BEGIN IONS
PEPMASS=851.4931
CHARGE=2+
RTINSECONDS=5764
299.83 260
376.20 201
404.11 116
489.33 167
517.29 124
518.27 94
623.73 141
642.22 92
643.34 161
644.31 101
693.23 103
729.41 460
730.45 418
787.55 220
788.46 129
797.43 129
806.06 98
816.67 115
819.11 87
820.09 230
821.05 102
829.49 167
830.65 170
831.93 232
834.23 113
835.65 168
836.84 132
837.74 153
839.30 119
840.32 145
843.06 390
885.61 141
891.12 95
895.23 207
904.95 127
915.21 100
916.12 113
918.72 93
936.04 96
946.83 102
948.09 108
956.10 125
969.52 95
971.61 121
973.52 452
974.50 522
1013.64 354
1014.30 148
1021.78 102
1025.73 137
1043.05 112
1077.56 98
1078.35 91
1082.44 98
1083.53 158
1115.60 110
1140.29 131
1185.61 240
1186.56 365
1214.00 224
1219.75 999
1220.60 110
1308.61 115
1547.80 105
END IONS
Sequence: [TMT6plex]-SSLPN[Deamidated]GEGLQLK[TMT6plex] [almost certain]
PTMs: a TMT 6/10/11-plex tag on the N-terminus, deamidation on N5 and a TMT 6/10/11-plex tag on K12; Formula: C69[13C]8H130N16[15N]2O24; Calculated mass: 1700.9714 Da; Mass error: +0.1 ppm; Species: Homo sapiens; Order not shown by the fragments: S1-S2, P4-N5, G6-E7, G8-K12
Ion assignments: 376.20 y(1) or a(2), 404.11 b(2), 489.33 y(2) or a(3), 517.29 b(3), 729.41 b(5), 787.55 y(5), 788.46 y(5) M+1, 973.52 y(7), 1185.61 y(9), 1308.61 b(11)-H2O

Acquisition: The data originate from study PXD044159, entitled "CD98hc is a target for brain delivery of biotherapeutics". The analysed material came from Homo sapiens. Digestion: trypsin. Instrument = Orbitrap Fusion; fragmentation = CID. Fragments were measured at unit resolution, so match them within 0.5 m/z.